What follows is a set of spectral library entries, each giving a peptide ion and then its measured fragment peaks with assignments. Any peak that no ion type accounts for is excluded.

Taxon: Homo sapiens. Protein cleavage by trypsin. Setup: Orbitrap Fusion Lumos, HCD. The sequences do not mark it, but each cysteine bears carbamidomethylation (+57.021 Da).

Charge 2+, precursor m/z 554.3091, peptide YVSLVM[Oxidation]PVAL
132.1015  5068 = y1
136.0754  7289 = imm. Y
169.1332  7797 = internal PV-CO
171.1125  1122 = internal VA
173.1284  839 = internal SL-CO
187.1073  1056 = internal VS
197.1282  2810 = internal PV
201.1230  1866 = internal SL
203.1387  6948 = y2
235.1437  9999 = a2
245.0951  1418 = internal M[Oxidation]P
263.1387  6464 = b2
268.1653  2459 = internal PVA
282.1812  1110 = internal VSL-H2O
300.1914  1666 = internal VSL
332.1596  1290 = b3-H2O
344.1641  1907 = internal VM[Oxidation]P
350.1712  1023 = b3
360.1947  850 = internal LVM[Oxidation]
399.2596  5346 = y4
445.2442  1423 = b4-H2O
447.2267  5229 = internal SLVM[Oxidation]
463.2547  1016 = b4
534.3307  878 = a5
546.2943  3088 = y5
562.3228  2929 = b5
691.3521  2499 = b6-H2O
709.3578  5712 = b6
806.4065  1023 = b7
905.4808  1164 = b8
ID confidence: very high, 99%

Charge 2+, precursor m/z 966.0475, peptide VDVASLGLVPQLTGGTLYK
171.1125  338 = internal VA
215.1021  603 = b2
226.1183  682 = internal PQ
258.1458  430 = internal VAS
286.1395  533 = internal DVA
310.1759  400 = y2
314.1712  947 = b3
339.2030  638 = internal PQL
371.2279  457 = internal VASL
373.1710  381 = internal DVAS
385.2086  407 = b4
440.2502  408 = internal PQLT
454.2299  496 = b5-H2O
472.2387  300 = b5
567.3143  463 = b6-H2O
581.3300  451 = y5
624.3376  377 = b7-H2O
638.3496  1197 = y6
642.3460  608 = b7
737.4193  388 = b8-H2O
739.3970  1000 = y7
755.4317  540 = b8
852.4835  673 = y8
980.5481  321 = y9
1059.5889  512 = y10-H2O
1077.5931  9999 = y10
1176.6611  2046 = y11
1346.7656  2499 = y13
1459.8503  581 = y14
ID confidence: very high, 99%

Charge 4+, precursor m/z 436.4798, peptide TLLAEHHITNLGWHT
143.1179  859 = internal LG-CO
157.1336  836 = internal LA-CO
159.0917  590 = imm. W
171.1128  373 = internal LG
185.1285  591 = internal LA
187.1441  9999 = a2
215.1390  3169 = b2
239.1139  2467 = y2-H2O
251.1503  353 = internal HI
257.1245  3610 = y2
267.1089  349 = internal EH
275.1254  357 = internal HH
324.1457  1219 = internal WH
328.2234  461 = b3
338.1461  512 = internal AEH
381.1671  1667 = internal GWH
392.7089  562 = b7-H2O++
401.7140  842 = b7++
404.1677  351 = internal EHH
425.1932  554 = y3-H2O
443.2039  981 = y3
451.2294  385 = internal LAEH
475.2048  809 = internal AEHH
482.2151  1312 = y4-H2O
499.7749  493 = b9-H2O++
500.2254  3586 = y4
508.7799  386 = b9++
556.7958  660 = b10-H2O++
565.8013  986 = b10++
613.3083  446 = y5
699.8323  590 = y12-NH3++
708.3450  349 = y12++
784.4093  699 = b7-H2O
802.4200  1539 = b7
ID confidence: very high, 99%